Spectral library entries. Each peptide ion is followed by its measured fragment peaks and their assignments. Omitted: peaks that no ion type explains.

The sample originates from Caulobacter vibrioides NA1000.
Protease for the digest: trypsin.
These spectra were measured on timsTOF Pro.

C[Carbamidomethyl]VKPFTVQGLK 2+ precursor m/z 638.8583
<peaks>
232.11;7 a2
260.10;3 b2
260.20;1 y2
317.22;3 y3
328.16;1 internal PFT-18
346.17;3 internal PFT
388.20;3 b3
428.25;1 y4-17
445.28;4 y4
544.35;2 y5
573.30;2 internal PFTVQ
630.32;2 internal PFTVQG
632.32;1 b5
645.40;4 y6
733.38;2 b6
792.47;2 y7
871.51;2 y8-18
889.51;29 y8
960.49;1 b8
999.59;2 y9-18
1017.52;3 b9
1017.61;21 y9
1276.71;100 precursor
</peaks>
Probability: 99%

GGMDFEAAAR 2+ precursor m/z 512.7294
<peaks>
219.08;7 internal MD-28
246.09;13 b3
247.08;21 internal MD
300.16;7 y3-17
317.19;11 y3
361.12;32 b4
371.20;8 y4-17
388.23;41 y4
392.15;7 internal DFE
500.25;5 y5-17
508.18;8 b5
517.27;78 y5
664.34;64 y6
779.37;100 y7
</peaks>
Probability: 99%